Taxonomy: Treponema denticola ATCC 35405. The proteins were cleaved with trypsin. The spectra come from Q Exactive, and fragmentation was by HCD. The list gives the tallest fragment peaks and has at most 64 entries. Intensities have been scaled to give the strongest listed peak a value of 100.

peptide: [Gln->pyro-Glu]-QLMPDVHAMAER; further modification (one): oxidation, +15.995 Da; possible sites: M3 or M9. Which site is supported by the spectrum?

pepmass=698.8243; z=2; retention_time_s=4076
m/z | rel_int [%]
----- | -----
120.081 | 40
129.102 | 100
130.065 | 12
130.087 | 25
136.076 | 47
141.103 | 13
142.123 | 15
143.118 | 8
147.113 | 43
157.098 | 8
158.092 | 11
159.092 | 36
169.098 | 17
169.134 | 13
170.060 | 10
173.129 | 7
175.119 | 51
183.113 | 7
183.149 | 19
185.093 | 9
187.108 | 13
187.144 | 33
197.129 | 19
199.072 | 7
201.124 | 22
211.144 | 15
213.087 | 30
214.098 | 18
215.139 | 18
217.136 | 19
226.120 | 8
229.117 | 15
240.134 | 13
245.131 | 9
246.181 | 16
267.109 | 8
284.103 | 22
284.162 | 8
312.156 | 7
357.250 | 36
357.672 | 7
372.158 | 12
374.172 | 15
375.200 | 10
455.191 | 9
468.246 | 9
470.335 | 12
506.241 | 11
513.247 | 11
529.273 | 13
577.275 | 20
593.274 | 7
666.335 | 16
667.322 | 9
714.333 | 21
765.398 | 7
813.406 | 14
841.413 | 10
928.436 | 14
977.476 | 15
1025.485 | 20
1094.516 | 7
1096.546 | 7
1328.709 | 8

The observation of y5+ at 577.275, y6+ at 714.333 and y9+ at 1025.485 is consistent with M3 and inconsistent with M9. The peptide is [Gln->pyro-Glu]-QLM[Oxidation]PDVHAMAER, with the modification on M3.

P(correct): 99%
Explained peaks: 158.092 y1-NH3+ | 175.119 y1+ | 197.129 a2+ | 357.672 y6++ | 372.158 b3+ | 375.200 y3+ | 506.241 y4+ | 513.247 y9++ | 577.275 y5+ | 714.333 y6+ | 813.406 y7+ | 928.436 y8+ | 1025.485 y9+